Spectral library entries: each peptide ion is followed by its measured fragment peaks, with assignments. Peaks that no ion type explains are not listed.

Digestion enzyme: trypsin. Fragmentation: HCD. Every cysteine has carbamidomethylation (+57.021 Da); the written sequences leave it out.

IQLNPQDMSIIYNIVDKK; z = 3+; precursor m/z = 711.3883
m/z 242.151 | h 100 | ion b2+
m/z 832.446 | h 98 | ion y14++
m/z 341.148 | h 44 | ion int PQD
m/z 1192.683 | h 30 | ion y10+
m/z 1438.752 | h 28 | ion y12+
m/z 275.209 | h 27 | ion y2+
m/z 225.124 | h 23 | ion b2-NH3+
m/z 390.234 | h 22 | ion y3+
m/z 716.428 | h 21 | ion y6+
m/z 355.236 | h 21 | ion b3+
m/z 489.304 | h 17 | ion y4+
m/z 889.455 | h 16 | ion y15++
m/z 472.187 | h 15 | ion int PQDM
m/z 1663.866 | h 12 | ion y14+
m/z 391.198 | h 9 | ion int IYN
m/z 469.272 | h 9 | ion b4+
Assignment confidence: 99%

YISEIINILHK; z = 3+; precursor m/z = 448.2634
m/z 249.160 | h 100 | ion a2+
m/z 217.082 | h 72 | ion int SE
m/z 624.384 | h 59 | ion y5+
m/z 737.470 | h 52 | ion y6+
m/z 284.172 | h 47 | ion y2+
m/z 189.087 | h 32 | ion int SE-CO
m/z 397.256 | h 27 | ion y3+
m/z 330.167 | h 27 | ion int ISE
m/z 850.552 | h 21 | ion y7+
m/z 147.113 | h 20 | ion y1+
m/z 266.162 | h 19 | ion y2-H2O+
m/z 493.234 | h 17 | ion b4+
m/z 251.152 | h 16 | ion int LH
m/z 277.155 | h 16 | ion b2+
m/z 341.218 | h 14 | ion int IIN
m/z 312.155 | h 12 | ion int ISE-H2O
m/z 510.344 | h 12 | ion y4+
m/z 200.140 | h 12 | ion int IN-CO
m/z 201.125 | h 11 | ion int IS
m/z 173.129 | h 11 | ion int IS-CO
m/z 228.135 | h 11 | ion int IN
m/z 1066.630 | h 7 | ion y9+
Assignment confidence: 99%